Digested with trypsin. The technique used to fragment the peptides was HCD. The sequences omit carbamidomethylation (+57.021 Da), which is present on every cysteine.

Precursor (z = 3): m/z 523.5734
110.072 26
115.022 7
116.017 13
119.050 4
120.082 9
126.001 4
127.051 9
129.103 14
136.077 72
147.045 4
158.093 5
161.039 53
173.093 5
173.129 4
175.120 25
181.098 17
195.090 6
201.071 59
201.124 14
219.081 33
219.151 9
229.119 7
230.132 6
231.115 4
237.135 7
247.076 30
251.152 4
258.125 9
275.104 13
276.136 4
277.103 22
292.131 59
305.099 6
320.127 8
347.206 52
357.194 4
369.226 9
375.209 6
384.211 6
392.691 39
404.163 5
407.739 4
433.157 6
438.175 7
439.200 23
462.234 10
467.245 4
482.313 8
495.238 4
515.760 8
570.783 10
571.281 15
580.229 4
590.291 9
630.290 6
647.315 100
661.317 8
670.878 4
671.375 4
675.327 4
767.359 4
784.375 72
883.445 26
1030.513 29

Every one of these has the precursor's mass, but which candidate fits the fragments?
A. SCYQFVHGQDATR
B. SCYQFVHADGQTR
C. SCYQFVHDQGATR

A - SCYQFVHGQDATR.

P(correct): 0.99
Marked peaks: 110.072 (imm H), 120.082 (imm F), 136.077 (imm Y), 158.093 (y1-NH3), 173.093 (AT internal), 175.120 (y1), 195.090 (HG internal), 237.135 (VH internal), 276.136 (QF internal), 292.131 (YQ internal), 347.206 (y3), 392.691 (y7++), 438.175 (HGQD internal), 439.200 (YQF internal), 462.234 (y4), 515.760 (y9++), 570.783 (y10-H2O++), 571.281 (y10-NH3++), 590.291 (y5), 630.290 (y6-NH3), 647.315 (y6), 661.317 (y11++), 784.375 (y7), 883.445 (y8), 1030.513 (y9)